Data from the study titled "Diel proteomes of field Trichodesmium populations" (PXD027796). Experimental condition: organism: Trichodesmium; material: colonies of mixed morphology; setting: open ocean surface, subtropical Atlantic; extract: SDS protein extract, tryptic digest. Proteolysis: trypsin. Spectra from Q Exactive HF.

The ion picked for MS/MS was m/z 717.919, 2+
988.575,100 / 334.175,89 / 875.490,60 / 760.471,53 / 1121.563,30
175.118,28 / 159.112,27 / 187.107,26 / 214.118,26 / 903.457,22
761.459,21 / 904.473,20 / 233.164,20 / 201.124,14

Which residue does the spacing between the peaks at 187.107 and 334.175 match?
The separation is 147.068, consistent with phenylalanine (F) at residue mass 147.068.

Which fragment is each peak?
159.11 (a2) | 175.12 (y1) | 187.11 (b2) | 334.18 (b3) | 760.47 (y6) | 875.49 (y7) | 988.58 (y8)

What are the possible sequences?
SVFIIDSEKKLR
Chance of being right: 99%
Alternative assignments: none close

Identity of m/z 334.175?
For m/z 334.175, the assignment is b3: the first 3 residues (SVF), charge 1+.

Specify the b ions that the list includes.
b2 and b3.

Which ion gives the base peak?
m/z 988.575 = y8; the last 8 residues (IDSEKKLR), charge 1+.